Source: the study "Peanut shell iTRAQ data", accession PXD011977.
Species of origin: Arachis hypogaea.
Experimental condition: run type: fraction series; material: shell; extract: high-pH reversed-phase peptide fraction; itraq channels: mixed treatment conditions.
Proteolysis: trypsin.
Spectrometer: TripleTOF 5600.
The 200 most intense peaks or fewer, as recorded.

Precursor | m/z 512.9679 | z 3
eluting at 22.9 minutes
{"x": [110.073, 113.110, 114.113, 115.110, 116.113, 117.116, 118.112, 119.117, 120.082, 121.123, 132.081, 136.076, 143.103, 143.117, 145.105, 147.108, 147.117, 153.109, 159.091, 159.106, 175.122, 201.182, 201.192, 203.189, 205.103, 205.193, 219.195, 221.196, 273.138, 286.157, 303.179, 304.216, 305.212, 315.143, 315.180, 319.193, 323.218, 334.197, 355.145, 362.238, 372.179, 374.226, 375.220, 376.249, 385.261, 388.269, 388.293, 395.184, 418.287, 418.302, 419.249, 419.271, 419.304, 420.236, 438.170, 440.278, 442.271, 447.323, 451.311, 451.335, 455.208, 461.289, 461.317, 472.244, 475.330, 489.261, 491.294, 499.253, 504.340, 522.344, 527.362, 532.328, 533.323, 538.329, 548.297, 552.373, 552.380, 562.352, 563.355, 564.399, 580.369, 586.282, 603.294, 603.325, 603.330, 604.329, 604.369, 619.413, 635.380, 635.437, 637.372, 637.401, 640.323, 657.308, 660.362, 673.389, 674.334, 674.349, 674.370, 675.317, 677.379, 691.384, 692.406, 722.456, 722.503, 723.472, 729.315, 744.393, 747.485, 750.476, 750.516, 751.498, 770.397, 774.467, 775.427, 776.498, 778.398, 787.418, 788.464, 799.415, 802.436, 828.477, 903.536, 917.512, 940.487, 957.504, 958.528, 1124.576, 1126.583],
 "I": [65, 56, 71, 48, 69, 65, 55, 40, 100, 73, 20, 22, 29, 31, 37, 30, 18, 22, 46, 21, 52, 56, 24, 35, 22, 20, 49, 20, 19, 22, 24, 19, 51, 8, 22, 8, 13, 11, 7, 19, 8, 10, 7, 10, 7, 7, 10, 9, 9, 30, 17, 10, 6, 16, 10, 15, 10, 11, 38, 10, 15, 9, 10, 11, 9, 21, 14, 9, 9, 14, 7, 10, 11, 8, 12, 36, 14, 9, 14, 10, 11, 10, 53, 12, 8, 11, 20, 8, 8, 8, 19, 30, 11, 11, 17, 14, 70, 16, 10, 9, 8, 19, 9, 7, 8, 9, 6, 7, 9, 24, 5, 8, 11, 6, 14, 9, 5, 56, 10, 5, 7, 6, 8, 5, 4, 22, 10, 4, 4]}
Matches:
#1 K[iTRAQ8plex]FGLLANWQR (strong)
Elemental formula: C65[13C]7H113N20[15N]O16; Theoretical neutral mass: 1535.8879 Da; Explained intensity: 37%; Backbone bonds with an ion: 8 of 9; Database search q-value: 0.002; Organism: Arachis hypogaea; Observed mass: 1535.882 Da
Annotated peaks:
113.110 → reporter ion
114.113 → reporter ion
115.110 → reporter ion
116.113 → reporter ion
117.116 → reporter ion
118.112 → reporter ion
119.117 → reporter ion
159.091 → W immonium
175.122 → y1
303.179 → y2
305.212 → tag ion
489.261 → y3
552.380 → a2
563.355 → b2-NH3
580.369 → b2
586.282 → y4-NH3
603.294 → y4
637.401 → b3
657.308 → y5-NH3
673.389 → b9-NH3^2
674.334 → y5
750.476 → b4
770.397 → y6-NH3
787.418 → y6
940.487 → y8-NH3
957.504 → y8